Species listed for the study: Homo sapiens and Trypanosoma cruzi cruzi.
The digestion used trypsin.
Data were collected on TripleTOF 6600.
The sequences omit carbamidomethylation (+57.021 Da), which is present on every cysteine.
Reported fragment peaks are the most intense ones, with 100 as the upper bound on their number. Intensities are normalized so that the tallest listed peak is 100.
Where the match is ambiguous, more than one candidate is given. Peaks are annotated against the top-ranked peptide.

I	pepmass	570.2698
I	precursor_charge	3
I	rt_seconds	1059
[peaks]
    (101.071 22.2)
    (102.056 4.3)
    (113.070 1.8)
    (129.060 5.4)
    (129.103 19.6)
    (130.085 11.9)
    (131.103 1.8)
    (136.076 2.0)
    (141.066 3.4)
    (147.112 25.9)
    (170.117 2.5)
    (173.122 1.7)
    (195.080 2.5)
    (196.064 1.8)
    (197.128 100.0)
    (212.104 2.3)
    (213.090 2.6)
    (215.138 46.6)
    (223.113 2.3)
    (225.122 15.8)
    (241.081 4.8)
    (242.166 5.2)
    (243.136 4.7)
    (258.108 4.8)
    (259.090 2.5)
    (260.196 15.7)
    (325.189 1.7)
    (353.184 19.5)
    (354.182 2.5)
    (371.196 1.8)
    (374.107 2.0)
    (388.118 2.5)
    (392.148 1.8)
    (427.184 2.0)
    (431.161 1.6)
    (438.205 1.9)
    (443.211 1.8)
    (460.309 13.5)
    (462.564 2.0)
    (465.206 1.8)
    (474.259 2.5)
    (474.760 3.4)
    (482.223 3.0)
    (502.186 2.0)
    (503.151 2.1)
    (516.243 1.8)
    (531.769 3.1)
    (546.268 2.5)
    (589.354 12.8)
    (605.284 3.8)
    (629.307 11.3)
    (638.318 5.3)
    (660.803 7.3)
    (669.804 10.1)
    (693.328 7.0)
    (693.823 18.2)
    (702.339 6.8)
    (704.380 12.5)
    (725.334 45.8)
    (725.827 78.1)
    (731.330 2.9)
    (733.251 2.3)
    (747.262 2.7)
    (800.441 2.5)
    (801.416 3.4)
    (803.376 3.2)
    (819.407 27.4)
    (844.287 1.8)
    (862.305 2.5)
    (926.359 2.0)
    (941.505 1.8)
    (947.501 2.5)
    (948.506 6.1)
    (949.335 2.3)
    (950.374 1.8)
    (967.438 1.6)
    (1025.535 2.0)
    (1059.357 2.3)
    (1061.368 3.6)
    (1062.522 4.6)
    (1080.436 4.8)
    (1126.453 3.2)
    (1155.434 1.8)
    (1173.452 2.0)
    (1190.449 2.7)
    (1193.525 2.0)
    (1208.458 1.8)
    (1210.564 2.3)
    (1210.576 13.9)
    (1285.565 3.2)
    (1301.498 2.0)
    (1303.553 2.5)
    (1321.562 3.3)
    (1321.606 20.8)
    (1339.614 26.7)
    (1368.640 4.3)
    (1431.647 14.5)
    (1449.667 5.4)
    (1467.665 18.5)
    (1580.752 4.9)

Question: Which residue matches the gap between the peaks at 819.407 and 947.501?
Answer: They sit 128.094 apart, and that matches lysine (K) (residue mass 128.095).

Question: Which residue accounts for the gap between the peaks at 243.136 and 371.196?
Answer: The residue mass of glutamine (Q) is 128.059, which matches the gap of 128.060.

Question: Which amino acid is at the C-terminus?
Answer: K = lysine.

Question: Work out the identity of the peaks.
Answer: 147.112: y1 +K | 260.196: y2 +I | 460.309: y4 +SL | 589.354: y5 +E | 704.380: y6 +D | 819.407: y7 +D | 947.501: y8 +K | 474.259: y8(2+) | 1062.522: y9 +D | 531.769: y9(2+) | 605.284: y10(2+) +M[Oxidation] | 669.804: y11(2+) +E | 243.136: b2 +EL | 371.196: b3 +Q | 129.103: y1-H2O | 130.085: y1-NH3 | 1321.562: y11-NH3 | 660.803: y11-H2O(2+) | 725.334: y12-NH3(2+) | 225.122: b2-H2O | 353.184: b3-H2O | 482.223: b4-H2O | 102.056: a1 | 215.138: a2 | 101.071: imm Q

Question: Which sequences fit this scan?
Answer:
#1 ELQEM[Oxidation]DKDDESLIK [99%]